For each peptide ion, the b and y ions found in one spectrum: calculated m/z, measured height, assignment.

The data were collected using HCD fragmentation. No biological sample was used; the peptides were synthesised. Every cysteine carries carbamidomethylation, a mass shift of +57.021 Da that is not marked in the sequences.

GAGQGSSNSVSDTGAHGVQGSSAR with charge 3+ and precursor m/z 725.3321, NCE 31
-----
[129.066, 20] [b2]
[175.119, 9] [y1]
[186.087, 56] [b3]
[314.146, 12] [b4]
[371.167, 4] [b5]
[449.728, 19] [y9^2+]
[458.199, 5] [b6]
[477.242, 14] [y5]
[513.757, 10] [y11^2+]
[564.281, 42] [y12^2+]
[605.300, 25] [y6]
[621.795, 18] [y13^2+]
[659.274, 10] [b8]
[665.311, 100] [y14^2+]
[704.369, 6] [y7]
[714.845, 45] [y15^2+]
[758.361, 53] [y16^2+]
[761.390, 42] [y8]
[815.382, 47] [y17^2+]
[858.898, 57] [y18^2+]
[898.449, 19] [y9]
[902.414, 26] [y19^2+]
[930.925, 85] [y20^2+]
[969.486, 4] [y10]
[1023.465, 6] [y22^2+]
[1026.508, 7] [y11]
[1127.555, 12] [y12]
[1242.582, 7] [y13]
[1329.614, 14] [y14]
-----

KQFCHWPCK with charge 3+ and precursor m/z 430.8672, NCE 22
-----
[147.113, 13] [y1]
[295.641, 9] [y4^2+]
[307.143, 12] [y2]
[351.163, 24] [b5^2+]
[364.171, 3] [y5^2+]
[404.196, 100] [y3]
[444.203, 32] [b6^2+]
[517.720, 21] [y7^2+]
[564.260, 10] [b4]
[572.744, 38] [b8^2+]
[581.750, 47] [y8^2+]
[590.276, 34] [y4]
[701.319, 39] [b5]
[887.365, 3] [y6]
-----

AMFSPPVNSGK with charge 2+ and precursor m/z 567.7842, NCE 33
-----
[147.113, 7] [y1]
[203.085, 24] [b2]
[204.134, 9] [y2]
[291.166, 3] [y3]
[301.169, 2] [y6^2+]
[349.695, 37] [y7^2+]
[350.153, 5] [b3]
[393.211, 1] [y8^2+]
[405.209, 9] [y4]
[437.185, 2] [b4]
[504.278, 3] [y5]
[601.330, 29] [y6]
[698.383, 100] [y7]
[785.415, 31] [y8]
[932.484, 18] [y9]
-----

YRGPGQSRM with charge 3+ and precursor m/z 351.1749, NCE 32
-----
[150.058, 6] [y1]
[160.589, 3] [b2^2+]
[189.100, 6] [b3^2+]
[197.099, 5] [y3^2+]
[261.129, 8] [y4^2+]
[306.159, 9] [y2]
[320.172, 37] [b2]
[377.193, 100] [b3]
[393.191, 74] [y3]
[444.727, 10] [y8^2+]
[521.250, 26] [y4]
[531.267, 25] [b5]
[578.271, 37] [y5]
-----

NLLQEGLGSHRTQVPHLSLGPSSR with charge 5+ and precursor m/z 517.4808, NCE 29
-----
[175.119, 8] [y1]
[223.622, 19] [y4^2+]
[228.134, 40] [b2]
[252.132, 7] [y5^2+]
[262.151, 2] [y2]
[308.674, 4] [y6^2+]
[341.218, 14] [b3]
[349.183, 16] [y3]
[446.236, 25] [y4]
[469.277, 4] [b4]
[477.262, 3] [y9^2+]
[503.257, 44] [y5]
[511.943, 7] [b14^3+]
[512.286, 8] [y14^3+]
[525.272, 5] [b10^2+]
[525.788, 20] [y10^2+]
[575.322, 10] [y11^2+]
[586.983, 11] [y16^3+]
[598.320, 6] [b5]
[605.991, 68] [y17^3+]
[616.341, 37] [y6]
[639.352, 8] [y12^2+]
[643.685, 10] [y18^3+]
[655.341, 8] [b6]
[656.685, 7] [b18^3+]
[662.692, 51] [y19^3+]
[703.373, 44] [y7]
[705.707, 100] [y20^3+]
[748.393, 18] [y21^3+]
[816.457, 16] [y8]
[1050.569, 4] [y10]
-----

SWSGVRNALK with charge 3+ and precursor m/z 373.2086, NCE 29
-----
[147.113, 52] [y1]
[260.197, 11] [y2]
[274.119, 22] [b2]
[301.193, 1] [y5^2+]
[331.234, 2] [y3]
[350.727, 2] [y6^2+]
[379.238, 9] [y7^2+]
[422.754, 100] [y8^2+]
[445.277, 1] [y4]
[515.793, 10] [y9^2+]
[601.378, 4] [y5]
[757.468, 6] [y7]
[844.500, 10] [y8]
[858.422, 1] [b8]
-----

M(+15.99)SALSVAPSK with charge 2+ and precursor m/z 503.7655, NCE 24
-----
[147.113, 47] [y1]
[234.145, 14] [y2]
[235.075, 100] [b2]
[306.112, 66] [b3]
[331.198, 82] [y3]
[402.235, 42] [y4]
[419.196, 24] [b4]
[501.303, 15] [y5]
[588.335, 99] [y6]
[605.296, 25] [b6]
[701.419, 81] [y7]
[772.456, 83] [y8]
[859.488, 36] [y9]
-----

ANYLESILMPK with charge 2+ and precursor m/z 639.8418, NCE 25
-----
[147.113, 5] [y1]
[186.087, 51] [b2]
[244.166, 60] [y2]
[349.151, 47] [b3]
[375.206, 33] [y3]
[462.235, 9] [b4]
[488.290, 10] [y4]
[547.302, 12] [y9^2+]
[591.277, 7] [b5]
[601.374, 8] [y5]
[688.406, 42] [y6]
[791.393, 4] [b7]
[817.449, 100] [y7]
[904.477, 9] [b8]
[930.533, 67] [y8]
[1093.596, 49] [y9]
-----

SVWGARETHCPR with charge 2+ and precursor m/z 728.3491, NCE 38
-----
[175.119, 56] [y1]
[187.108, 50] [b2]
[272.172, 100] [y2]
[373.187, 17] [b3]
[430.208, 41] [b4]
[432.202, 46] [y3]
[512.752, 30] [b9^2+]
[542.259, 26] [y9^2+]
[569.261, 34] [y4]
[635.299, 43] [y10^2+]
[657.347, 24] [b6]
[670.309, 99] [y5]
[786.389, 39] [b7]
[799.352, 67] [y6]
[887.437, 37] [b8]
[1024.496, 71] [b9]
[1184.527, 43] [b10]
-----

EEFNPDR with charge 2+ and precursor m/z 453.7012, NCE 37
-----
[175.119, 69] [y1]
[259.092, 8] [b2]
[290.146, 7] [y2]
[387.199, 100] [y3]
[389.180, 1] [y6^2+]
[406.161, 1] [b3]
[501.242, 30] [y4]
[648.310, 36] [y5]
[777.353, 3] [y6]
-----

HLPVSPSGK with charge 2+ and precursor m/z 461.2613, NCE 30
-----
[147.113, 5] [y1]
[204.134, 4] [y2]
[251.150, 77] [b2]
[291.166, 3] [y3]
[336.190, 3] [y7^2+]
[388.219, 31] [y4]
[392.732, 1] [y8^2+]
[447.271, 1] [b4]
[475.251, 20] [y5]
[534.303, 1] [b5]
[574.320, 2] [y6]
[671.372, 100] [y7]
[775.410, 3] [b8]
[784.456, 8] [y8]
-----

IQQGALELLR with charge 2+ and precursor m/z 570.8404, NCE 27
-----
[175.119, 6] [y1]
[242.150, 69] [b2]
[288.203, 5] [y2]
[322.211, 1] [y5^2+]
[357.729, 1] [y6^2+]
[370.208, 12] [b3]
[386.240, 1] [y7^2+]
[401.287, 9] [y3]
[427.230, 1] [b4]
[450.269, 6] [y8^2+]
[498.267, 2] [b5]
[514.298, 12] [y9^2+]
[530.330, 13] [y4]
[643.414, 15] [y5]
[714.451, 7] [y6]
[740.394, 1] [b7]
[771.472, 47] [y7]
[853.478, 1] [b8]
[899.531, 100] [y8]
[966.562, 1] [b9]
[1027.589, 2] [y9]
-----

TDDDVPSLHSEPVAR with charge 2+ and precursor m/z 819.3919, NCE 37
-----
[175.119, 14] [y1]
[217.082, 33] [b2]
[246.156, 3] [y2]
[332.109, 21] [b3]
[345.224, 1] [y3]
[398.209, 16] [y7^2+]
[442.277, 37] [y4]
[447.136, 48] [b4]
[454.751, 2] [y8^2+]
[498.267, 4] [y9^2+]
[546.204, 4] [b5]
[546.793, 20] [y10^2+]
[571.320, 6] [y5]
[596.328, 3] [y11^2+]
[658.352, 36] [y6]
[795.411, 35] [y7]
[908.495, 5] [y8]
[995.527, 15] [y9]
[1092.580, 100] [y10]
[1191.648, 3] [y11]
-----